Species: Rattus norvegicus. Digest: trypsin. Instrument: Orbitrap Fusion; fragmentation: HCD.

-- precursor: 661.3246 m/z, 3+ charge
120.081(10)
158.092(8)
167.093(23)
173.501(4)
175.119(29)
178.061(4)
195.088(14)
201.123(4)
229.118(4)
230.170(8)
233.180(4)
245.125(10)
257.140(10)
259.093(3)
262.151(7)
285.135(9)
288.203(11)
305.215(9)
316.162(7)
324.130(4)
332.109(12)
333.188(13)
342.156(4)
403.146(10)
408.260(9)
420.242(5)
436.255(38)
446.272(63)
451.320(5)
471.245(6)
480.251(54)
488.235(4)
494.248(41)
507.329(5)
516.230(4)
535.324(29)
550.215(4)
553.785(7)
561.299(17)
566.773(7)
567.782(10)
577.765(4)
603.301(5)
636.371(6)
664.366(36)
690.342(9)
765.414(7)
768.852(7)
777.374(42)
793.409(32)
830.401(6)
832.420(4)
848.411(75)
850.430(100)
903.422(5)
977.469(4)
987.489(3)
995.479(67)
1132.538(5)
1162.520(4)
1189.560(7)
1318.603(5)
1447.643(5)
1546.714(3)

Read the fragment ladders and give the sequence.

Precursor at m/z 661.3246 and 3+, hence neutral mass 1980.952 Da.

y series, reading in from the C-terminus, initial value water plus a proton (19.018):
y1 175.119: +156.101 = R
y2 262.151: +87.032 = S
y3 333.188: +71.037 = A
y4 446.272: +113.084 = L/I
y5 561.299: +115.027 = D
y6 690.342: +129.043 = E
y7 777.374: +87.032 = S
y8 848.411: +71.037 = A
y9 995.479: +147.068 = F
y10 1132.538: +137.059 = H
y11 1189.560: +57.022 = G
y12 1318.603: +129.043 = E
y13 1447.643: +129.040 = E
y14 1546.714: +99.071 = V
What is left from the last y ion to MH+: 435.25 = M with the terminal +304.21

We read the b series from the N-terminus, starting from a proton (1.007):
b1 436.255: +435.248 = M with the terminal +304.21
b2 535.324: +99.069 = V
b3 664.366: +129.042 = E
b4 793.409: +129.043 = E
b5 850.430: +57.021 = G
b6 987.489: +137.059 = H

The sequence assigned to this spectrum is [TMTpro]-MVEEGHFASEDIASR, and its computed mass is 1980.954 Da. These steps cannot tell L from I.

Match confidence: high
Identified fragments: 120.08 imm(F) | 158.09 y1-NH3 | 167.09 int GH-CO | 175.12 y1 | 195.09 int GH | 201.12 int VE-CO | 229.12 int VE | 245.13 y2-NH3 | 257.14 int HF-CO | 259.09 int EE | 262.15 y2 | 285.14 int HF | 305.22 cleaved tag | 316.16 y3-NH3 | 324.13 int EGH | 332.11 int SED | 333.19 y3 | 342.16 int GHF | 403.15 int ASED | 408.26 a1 | 436.26 b1 | 446.27 y4 | 494.25 b6(2+) | 507.33 a2 | 535.32 b2 | 561.30 y5 | 566.77 y10(2+) | 567.78 b7(2+) | 603.30 b8(2+) | 636.37 a3 | 664.37 b3 | 690.34 y6 | 765.41 a4 | 768.85 b11(2+) | 777.37 y7 | 793.41 b4 | 830.40 y8-H2O | 832.42 b5-H2O | 848.41 y8 | 850.43 b5 | 977.47 y9-H2O | 987.49 b6 | 995.48 y9 | 1132.54 y10 | 1189.56 y11 | 1318.60 y12 | 1447.64 y13 | 1546.71 y14